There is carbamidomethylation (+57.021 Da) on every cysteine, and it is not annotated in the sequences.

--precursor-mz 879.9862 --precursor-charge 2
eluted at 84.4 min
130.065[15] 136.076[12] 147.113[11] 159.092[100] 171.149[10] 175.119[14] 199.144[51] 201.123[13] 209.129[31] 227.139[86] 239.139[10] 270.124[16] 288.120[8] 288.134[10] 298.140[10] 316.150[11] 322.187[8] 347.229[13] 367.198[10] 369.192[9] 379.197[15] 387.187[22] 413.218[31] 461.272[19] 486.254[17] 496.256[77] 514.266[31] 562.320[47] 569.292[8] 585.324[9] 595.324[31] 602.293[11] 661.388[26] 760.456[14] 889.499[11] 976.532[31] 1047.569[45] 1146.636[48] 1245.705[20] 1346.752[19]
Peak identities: imm. W at 159.092, b(2)+ at 227.139, b(4)-H2O+ at 496.256, a(2)+ at 199.144, y(11)+ at 1146.636, y(5)+ at 562.320, y(10)+ at 1047.569, b(3)+ at 413.218, y(9)+ at 976.532, b(2)-H2O+ at 209.129, b(5)-H2O+ at 595.324, b(4)+ at 514.266, y(6)+ at 661.388, internal VASE at 387.187, y(12)+ at 1245.705, y(13)+ at 1346.752, y(4)+ at 461.272, internal WT-H2O at 270.124, y(7)+ at 760.456, internal TV at 201.123, y(3)+ at 347.229, internal SEV at 316.150, y(1)+ at 147.113, y(8)+ at 889.499, internal WT at 288.134, internal SEV-H2O at 298.140, internal ASE at 288.120
Best hit: (+42.01)-LAWTVVASEVVTNSLK, high, 99%
Modified residues: acetylation on the N-terminus
Chemical formula: C80H131N19O25
Precursor error: +0.8 ppm
Explained intensity: 85%
Backbone bonds with an ion: 13 of 15
From protein: Titin (TTN, Q8WZ42)
Residues: 24691-24706
Taxon: Homo sapiens
Residues whose order the peaks leave open: L1-A2, S14-L15

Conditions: Material from Homo sapiens was analysed. Experimental condition: clinical group: histologically normal; time: fetal; material: heart; extract: SDS-PAGE gel protein fractionation; method: gel fractionation, LTQ Orbitrap Velos; fraction: 04. The peptides result from digestion with trypsin. Peptides were fragmented with HCD.